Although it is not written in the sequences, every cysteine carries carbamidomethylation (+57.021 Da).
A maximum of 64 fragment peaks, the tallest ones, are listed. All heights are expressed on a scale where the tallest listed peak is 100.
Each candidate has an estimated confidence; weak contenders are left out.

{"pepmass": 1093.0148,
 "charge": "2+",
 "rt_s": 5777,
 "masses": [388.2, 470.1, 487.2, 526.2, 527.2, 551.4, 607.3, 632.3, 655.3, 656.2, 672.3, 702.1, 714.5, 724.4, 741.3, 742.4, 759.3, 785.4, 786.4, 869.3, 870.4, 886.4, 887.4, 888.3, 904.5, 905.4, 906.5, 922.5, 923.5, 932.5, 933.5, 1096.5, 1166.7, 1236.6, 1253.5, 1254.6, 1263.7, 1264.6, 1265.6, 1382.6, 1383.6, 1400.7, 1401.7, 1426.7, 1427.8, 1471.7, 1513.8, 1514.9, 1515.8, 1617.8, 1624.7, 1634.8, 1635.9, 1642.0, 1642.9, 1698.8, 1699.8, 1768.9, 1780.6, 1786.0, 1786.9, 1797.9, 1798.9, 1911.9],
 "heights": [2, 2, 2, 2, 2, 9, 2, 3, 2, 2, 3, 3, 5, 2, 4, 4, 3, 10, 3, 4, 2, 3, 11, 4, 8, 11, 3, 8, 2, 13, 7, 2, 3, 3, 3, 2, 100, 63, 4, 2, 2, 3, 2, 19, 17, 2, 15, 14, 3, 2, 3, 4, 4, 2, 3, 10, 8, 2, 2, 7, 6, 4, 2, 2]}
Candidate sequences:
- DGNLSGQSYPAYFAYYLQK (near certain)
Formula: C102H141N23O31
Precursor error: -0.6 ppm
Explained intensity: 88%
Bond coverage: 12 of 18
Species: Mesomycoplasma hyopneumoniae
Stretches of unproven order: D1-L4, A11-Y12, L17-K19
Annotation:
388.2,y(3)
470.1,b(5)-NH3
487.2,b(5)
526.2,b(6)-H2O
551.4,y(4)
632.3,y(10)^2
655.3,b(7)-NH3
672.3,b(7)
714.5,y(5)
741.3,b(8)-H2O
742.4,b(8)-NH3
759.3,b(8)
785.4,y(6)
786.4,y(6)+i
904.5,b(9)-H2O
905.4,b(9)-NH3
906.5,b(9)-NH3+i
922.5,b(9)
923.5,b(9)+i
932.5,y(7)
933.5,y(7)+i
1166.7,y(9)
1236.6,b(12)-NH3
1253.5,b(12)
1254.6,b(12)+i
1263.7,y(10)
1264.6,y(10)+i
1382.6,b(13)-H2O
1400.7,b(13)
1401.7,b(13)+i
1426.7,y(11)
1427.8,y(11)+i
1471.7,b(14)
1513.8,y(12)
1514.9,y(12)+i
1617.8,b(15)-NH3
1634.8,b(15)
1635.9,b(15)+i
1642.0,y(13)
1698.8,y(14)
1699.8,y(14)+i
1768.9,y(15)-NH3
1786.0,y(15)
1786.9,y(15)+i
1797.9,b(16)
1798.9,b(16)+i

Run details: The study's record names Mesomycoplasma hyopneumoniae 232 and Mycoplasma feriruminatoris. Whole-proteome label-free shotgun comparison of a slow-growing mycoplasma (M. hyopneumoniae) and a fast-growing one (M. feriruminatoris) to study proteome features linked to growth rate. Cells of each species were grown in their own medium, lysed with urea or SDS buffer, with two biological replicates per condition and species. Sample details: strain: 232; material: cells; medium: Hayflick medium without glucose with 0.5% sodium pyruvate; time: 48 h growth. Cleavage enzyme: trypsin. These are CID spectra acquired on LTQ Orbitrap Velos. Fragment masses are of low resolution, good to about 0.5 m/z.